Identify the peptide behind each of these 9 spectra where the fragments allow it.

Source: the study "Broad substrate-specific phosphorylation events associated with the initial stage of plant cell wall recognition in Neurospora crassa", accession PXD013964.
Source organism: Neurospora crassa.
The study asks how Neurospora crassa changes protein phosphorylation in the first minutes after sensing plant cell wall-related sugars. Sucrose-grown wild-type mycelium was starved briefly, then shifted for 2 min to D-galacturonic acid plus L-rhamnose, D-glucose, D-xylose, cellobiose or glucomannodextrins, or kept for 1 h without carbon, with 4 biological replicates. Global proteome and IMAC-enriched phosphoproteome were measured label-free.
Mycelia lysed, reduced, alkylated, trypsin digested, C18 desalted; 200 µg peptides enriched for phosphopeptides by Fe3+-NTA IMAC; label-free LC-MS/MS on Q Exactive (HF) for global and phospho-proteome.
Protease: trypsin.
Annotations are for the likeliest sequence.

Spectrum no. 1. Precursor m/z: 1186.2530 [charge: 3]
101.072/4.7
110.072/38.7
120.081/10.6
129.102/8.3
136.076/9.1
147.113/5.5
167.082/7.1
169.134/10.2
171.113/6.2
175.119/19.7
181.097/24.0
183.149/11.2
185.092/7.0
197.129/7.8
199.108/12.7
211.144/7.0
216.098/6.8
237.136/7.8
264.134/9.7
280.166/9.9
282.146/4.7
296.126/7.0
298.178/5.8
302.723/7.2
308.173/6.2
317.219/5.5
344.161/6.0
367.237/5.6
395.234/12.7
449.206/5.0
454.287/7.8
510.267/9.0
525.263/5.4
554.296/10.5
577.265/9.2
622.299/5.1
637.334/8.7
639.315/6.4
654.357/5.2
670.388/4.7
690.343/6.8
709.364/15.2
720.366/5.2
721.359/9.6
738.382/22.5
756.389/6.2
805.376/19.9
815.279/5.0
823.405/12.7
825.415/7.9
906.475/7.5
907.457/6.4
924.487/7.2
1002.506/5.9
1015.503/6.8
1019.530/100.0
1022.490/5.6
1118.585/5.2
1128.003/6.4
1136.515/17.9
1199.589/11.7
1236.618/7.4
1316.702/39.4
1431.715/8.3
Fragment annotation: 175.119 y1 +R, 709.364 y7, 823.405 y8 +N, 1019.530 y10 +PV, 510.267 y10²⁺, 1118.585 y11 +V, 1316.702 y13 +PT, 1431.715 y14 +D, 1002.506 y10-NH3, 185.092 b2-H3PO4, 756.389 b8-H3PO4, 264.134 int(PSP-H2O), 280.166 int(SPL-H2O), 282.146 int(PSP), 298.178 int(SPL), 449.206 int(PTYS), 577.265 int(PTYSQ), 690.343 int(PTYSQL), 101.072 Imm-Q, 136.076 Imm-Y
Candidates:
#1 T(ph)TSSLANVSVPSPLPTYSQLDPTVPVNGGYASVR at M+2: 20%
#2 TTSS(ph)LANVSVPSPLPTYSQLDPTVPVNGGYASVR at M+2: 20%
#3 TT(ph)SSLANVSVPSPLPTYSQLDPTVPVNGGYASVR at M+2: 15%
#4 TTS(ph)SLANVSVPSPLPTYSQLDPTVPVNGGYASVR at M+2: 15%
#5 something else: 30%
The doubt is over which residue is modified.

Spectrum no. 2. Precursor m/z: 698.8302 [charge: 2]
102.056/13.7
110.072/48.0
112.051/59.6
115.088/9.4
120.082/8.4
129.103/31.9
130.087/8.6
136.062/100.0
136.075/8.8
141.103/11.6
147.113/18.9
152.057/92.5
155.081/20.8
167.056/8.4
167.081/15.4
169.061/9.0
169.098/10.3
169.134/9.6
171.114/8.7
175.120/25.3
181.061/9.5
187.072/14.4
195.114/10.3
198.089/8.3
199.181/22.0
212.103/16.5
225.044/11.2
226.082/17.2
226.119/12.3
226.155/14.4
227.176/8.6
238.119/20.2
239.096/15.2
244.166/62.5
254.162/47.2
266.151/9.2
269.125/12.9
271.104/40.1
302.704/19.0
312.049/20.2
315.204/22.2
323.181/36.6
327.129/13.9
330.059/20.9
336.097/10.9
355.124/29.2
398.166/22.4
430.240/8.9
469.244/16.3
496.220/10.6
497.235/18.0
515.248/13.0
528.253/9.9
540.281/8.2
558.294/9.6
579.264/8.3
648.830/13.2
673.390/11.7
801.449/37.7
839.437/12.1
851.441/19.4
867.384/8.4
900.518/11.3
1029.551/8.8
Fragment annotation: 147.113 y1 +K, 244.166 y2 +P, 315.204 y3 +A, 673.390 y7, 801.449 y9 +GA, 900.518 y10 +V, 1029.551 y11 +E, 129.103 y1-H2O, 130.087 y1-NH3, 226.155 y2-H2O, 155.081 b2-H3PO4, 212.103 b3-H3PO4, 269.125 b4-H3PO4, 398.166 b5-H3PO4, 497.235 b6-H3PO4, 102.056 Imm-E
Candidates:
#1 AT(ph)GGEVGASSALAPK at M+1: 99%

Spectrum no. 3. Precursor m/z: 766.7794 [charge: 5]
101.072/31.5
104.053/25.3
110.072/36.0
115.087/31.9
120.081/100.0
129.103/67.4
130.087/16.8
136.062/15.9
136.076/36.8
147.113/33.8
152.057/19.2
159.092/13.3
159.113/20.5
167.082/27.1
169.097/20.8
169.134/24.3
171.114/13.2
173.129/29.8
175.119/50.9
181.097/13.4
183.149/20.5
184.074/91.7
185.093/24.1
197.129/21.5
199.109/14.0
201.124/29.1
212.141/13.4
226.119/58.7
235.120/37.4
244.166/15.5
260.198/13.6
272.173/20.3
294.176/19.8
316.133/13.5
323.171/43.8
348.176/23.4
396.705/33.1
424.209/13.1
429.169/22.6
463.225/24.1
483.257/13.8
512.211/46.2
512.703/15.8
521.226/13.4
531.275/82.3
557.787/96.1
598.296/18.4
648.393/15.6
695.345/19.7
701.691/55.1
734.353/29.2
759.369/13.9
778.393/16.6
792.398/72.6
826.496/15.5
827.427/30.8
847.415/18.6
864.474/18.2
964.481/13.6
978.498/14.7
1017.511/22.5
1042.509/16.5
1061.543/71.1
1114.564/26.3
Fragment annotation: 175.119 y1 +R, 598.296 y5, 695.345 y6 +P, 348.176 y6²⁺, 792.398 y7 +P, 396.705 y7²⁺, 1017.511 y9 +PQ, 1114.564 y10 +P, 557.787 y10²⁺, 184.074 b3²⁺ +KAS(ph), 778.393 b7, 978.498 b9 +SL, 847.415 b8-H2O, 424.209 b8-H2O²⁺, 316.133 int(PSM), 323.171 int(PQP), 101.072 Imm-Q, 104.053 Imm-M, 120.081 Imm-F, 136.076 Imm-Y
Candidates:
#1 KAS(ph)VAQISLPSMLPTSFSPYTMAPQPPQPPPNPDR at M+2: 75%
#2 KASVAQIS(ph)LPSMLPTSFSPYTMAPQPPQPPPNPDR at M+2: 10%
#3 something else: 15%
The doubt is over which residue is modified.

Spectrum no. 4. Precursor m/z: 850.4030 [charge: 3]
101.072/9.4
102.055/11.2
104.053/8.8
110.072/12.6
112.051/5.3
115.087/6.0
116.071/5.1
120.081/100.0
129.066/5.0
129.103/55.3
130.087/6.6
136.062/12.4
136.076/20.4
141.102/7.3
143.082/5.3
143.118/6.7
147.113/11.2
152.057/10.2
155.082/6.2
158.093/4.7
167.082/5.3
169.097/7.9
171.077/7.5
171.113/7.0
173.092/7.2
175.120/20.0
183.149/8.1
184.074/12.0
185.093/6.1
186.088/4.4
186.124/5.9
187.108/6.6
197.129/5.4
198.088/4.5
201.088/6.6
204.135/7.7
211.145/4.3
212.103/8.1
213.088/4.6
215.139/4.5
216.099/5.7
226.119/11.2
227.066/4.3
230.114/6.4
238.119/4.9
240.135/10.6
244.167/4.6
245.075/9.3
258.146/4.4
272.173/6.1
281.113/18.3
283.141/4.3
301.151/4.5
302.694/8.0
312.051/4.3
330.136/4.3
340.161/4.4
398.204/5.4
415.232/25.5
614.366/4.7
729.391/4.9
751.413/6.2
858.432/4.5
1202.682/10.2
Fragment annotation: 147.113 y1 +K, 204.135 y3²⁺ +FL, 1202.682 y11, 129.103 y1-H2O, 130.087 y1-NH3, 171.077 b2-H2O, 283.141 int(TAQ-H2O), 301.151 int(TAQ), 415.232 int(PGFL), 101.072 Imm-Q, 102.055 Imm-E, 120.081 Imm-F
Candidates:
#1 STTNESGTTAQTS(ph)PSTSLRPGFLK at M+1: 20%
#2 S(ph)TTNESGTTAQTSPSTSLRPGFLK at M+1: 20%
#3 something else: 60%
The doubt is over which residue is modified.

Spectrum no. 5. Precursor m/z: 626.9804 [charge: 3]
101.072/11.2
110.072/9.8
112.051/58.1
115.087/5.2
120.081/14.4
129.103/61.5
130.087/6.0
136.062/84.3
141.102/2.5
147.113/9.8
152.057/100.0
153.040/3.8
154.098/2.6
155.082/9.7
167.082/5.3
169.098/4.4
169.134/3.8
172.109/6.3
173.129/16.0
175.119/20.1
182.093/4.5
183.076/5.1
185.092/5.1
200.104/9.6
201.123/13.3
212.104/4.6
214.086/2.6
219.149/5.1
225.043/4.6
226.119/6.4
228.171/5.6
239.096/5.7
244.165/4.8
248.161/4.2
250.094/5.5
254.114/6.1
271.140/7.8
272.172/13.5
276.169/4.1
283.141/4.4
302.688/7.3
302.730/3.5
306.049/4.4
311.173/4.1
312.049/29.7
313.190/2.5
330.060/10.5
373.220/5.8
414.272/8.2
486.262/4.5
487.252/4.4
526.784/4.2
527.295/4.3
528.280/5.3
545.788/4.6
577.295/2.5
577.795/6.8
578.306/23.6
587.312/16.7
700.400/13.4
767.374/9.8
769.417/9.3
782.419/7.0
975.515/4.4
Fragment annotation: 147.113 y1 +K, 248.161 y2 +T, 700.400 y6, 200.104 b2 +QA, 271.140 b3 +A, 129.103 y1-H2O, 130.087 y1-NH3, 487.252 y4-NH3, 769.417 y7-H3PO4, 182.093 b2-H2O, 183.076 b2-NH3, 254.114 b3-NH3, 767.374 b8-H2O, 101.072 a1, 172.109 a2
Candidates:
#1 QAAQTVADVKS(ph)PVQQTK: 85%
#2 something else: 15%

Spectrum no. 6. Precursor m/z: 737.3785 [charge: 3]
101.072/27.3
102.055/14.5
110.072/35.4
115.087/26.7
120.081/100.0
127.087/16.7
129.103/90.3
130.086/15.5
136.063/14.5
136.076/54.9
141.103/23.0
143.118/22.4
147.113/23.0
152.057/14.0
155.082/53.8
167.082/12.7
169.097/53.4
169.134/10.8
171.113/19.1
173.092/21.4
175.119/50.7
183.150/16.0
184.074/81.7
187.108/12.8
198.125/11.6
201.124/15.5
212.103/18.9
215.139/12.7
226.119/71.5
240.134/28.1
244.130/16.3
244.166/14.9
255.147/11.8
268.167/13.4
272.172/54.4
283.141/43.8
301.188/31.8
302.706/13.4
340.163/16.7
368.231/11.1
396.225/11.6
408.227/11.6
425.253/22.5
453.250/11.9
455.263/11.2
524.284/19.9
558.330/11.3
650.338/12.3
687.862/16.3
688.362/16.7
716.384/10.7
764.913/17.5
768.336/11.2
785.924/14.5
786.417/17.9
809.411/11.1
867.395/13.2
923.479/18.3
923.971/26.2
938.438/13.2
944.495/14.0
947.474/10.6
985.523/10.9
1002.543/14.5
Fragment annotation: 147.113 y1 +K, 301.188 y3 +PG, 558.330 y5 +EK, 985.523 y9, 768.336 b8, 867.395 b9 +V, 938.438 b10 +A, 129.103 y1-H2O, 130.086 y1-NH3, 187.108 y2-NH3, 923.971 y18-H2O²⁺, 169.097 b2-NH3, 240.134 b3-NH3, 120.081 b3-H2O²⁺, 101.072 Imm-Q, 102.055 Imm-E
Candidates:
#1 KGASS(ph)VSAVAVSVALQDEKPGK at M+2: 10%
#2 KGAS(ph)SVSAVAVSVALQDEKPGK at M+2: 10%
#3 VGSTVFRVVPNNTNQS(ph)LAPK at M+2: 10%
#4 KGASSVS(ph)AVAVSVALQDEKPGK at M+2: 5%
#5 something else: 65%

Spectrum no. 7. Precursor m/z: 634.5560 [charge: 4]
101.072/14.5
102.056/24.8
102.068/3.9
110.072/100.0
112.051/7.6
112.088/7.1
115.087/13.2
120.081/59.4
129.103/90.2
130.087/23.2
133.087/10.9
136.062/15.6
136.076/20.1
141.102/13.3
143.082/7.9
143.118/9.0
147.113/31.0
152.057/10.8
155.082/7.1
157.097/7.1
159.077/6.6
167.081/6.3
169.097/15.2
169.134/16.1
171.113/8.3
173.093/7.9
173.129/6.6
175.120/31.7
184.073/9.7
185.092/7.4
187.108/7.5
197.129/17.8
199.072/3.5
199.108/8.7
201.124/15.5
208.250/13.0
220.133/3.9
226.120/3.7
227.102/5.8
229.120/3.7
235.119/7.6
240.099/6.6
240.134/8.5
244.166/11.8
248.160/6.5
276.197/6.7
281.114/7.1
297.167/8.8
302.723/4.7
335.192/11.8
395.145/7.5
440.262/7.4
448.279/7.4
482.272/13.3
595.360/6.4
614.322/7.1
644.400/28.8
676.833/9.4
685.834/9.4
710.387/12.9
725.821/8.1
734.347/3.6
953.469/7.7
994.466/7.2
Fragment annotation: 147.113 y1 +K, 248.160 y2 +T, 335.192 y3 +S, 448.279 y4 +I, 644.400 y6 +PV, 395.145 b3 +ARS(ph), 725.821 b13²⁺, 129.103 y1-H2O, 130.087 y1-NH3, 297.167 b3-H3PO4, 676.833 b13-H3PO4²⁺, 102.056 Imm-E, 110.072 Imm-H, 112.088 Imm-R-NH3
Candidates:
#1 ARS(ph)PERLESTGADNSTHPVISTK at M+2: 85%
#2 something else: 15%

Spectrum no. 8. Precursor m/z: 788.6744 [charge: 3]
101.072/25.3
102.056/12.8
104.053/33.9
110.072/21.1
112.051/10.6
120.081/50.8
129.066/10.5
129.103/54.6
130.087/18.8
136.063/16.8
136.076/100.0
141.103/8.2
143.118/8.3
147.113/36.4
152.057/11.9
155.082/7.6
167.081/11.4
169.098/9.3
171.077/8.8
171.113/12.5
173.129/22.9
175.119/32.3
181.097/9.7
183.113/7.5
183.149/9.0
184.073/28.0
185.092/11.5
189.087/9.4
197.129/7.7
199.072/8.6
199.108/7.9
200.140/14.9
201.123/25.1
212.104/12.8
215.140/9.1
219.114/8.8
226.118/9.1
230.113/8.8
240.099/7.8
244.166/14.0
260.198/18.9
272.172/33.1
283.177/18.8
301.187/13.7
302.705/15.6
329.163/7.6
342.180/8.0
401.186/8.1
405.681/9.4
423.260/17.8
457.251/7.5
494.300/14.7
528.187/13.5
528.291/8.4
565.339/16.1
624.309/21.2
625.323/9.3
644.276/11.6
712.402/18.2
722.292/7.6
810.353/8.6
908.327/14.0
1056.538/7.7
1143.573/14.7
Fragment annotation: 147.113 y1 +K, 260.198 y2 +L, 423.260 y3 +Y, 494.300 y4 +A, 565.339 y5 +A, 712.402 y6 +F, 1056.538 y9 +SEQ, 1143.573 y10 +S, 200.140 b2 +KA, 301.187 b3 +T, 129.103 y1-H2O, 130.087 y1-NH3, 183.113 b2-NH3, 283.177 b3-H2O, 644.276 b6-H2O, 908.327 b8-H2O, 171.113 int(TP-CO), 181.097 int(TP-H2O), 199.108 int(TP), 219.114 int(FA), 101.072 Imm-Q, 102.056 Imm-E, 104.053 Imm-M, 120.081 Imm-F, 136.076 Imm-Y
Candidates:
#1 KATPPS(ph)PS(ph)YMSSEQFAAYLK at M+1: 55%
#2 KAT(ph)PPS(ph)PSYMSSEQFAAYLK at M+1: 20%
#3 KATPPS(ph)PSY(ph)MSSEQFAAYLK at M+1: 15%
The doubt is over which residue is modified.

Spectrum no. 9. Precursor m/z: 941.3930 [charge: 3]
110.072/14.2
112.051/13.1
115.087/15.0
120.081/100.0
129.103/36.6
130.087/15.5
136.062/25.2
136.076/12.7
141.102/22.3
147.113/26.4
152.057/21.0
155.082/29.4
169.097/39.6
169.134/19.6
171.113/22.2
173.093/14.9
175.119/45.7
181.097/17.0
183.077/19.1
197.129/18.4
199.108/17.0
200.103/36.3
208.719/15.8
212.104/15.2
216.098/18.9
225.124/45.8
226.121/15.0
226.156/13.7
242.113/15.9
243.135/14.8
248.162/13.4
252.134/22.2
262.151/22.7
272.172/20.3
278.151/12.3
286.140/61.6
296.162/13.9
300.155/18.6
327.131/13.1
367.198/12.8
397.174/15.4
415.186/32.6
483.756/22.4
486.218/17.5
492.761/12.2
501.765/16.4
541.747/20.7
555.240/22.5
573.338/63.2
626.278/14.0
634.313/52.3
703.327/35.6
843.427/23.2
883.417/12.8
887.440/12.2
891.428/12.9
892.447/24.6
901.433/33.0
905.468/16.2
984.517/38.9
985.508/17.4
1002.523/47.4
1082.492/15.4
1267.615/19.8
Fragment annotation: nothing assigned
Candidates: unknown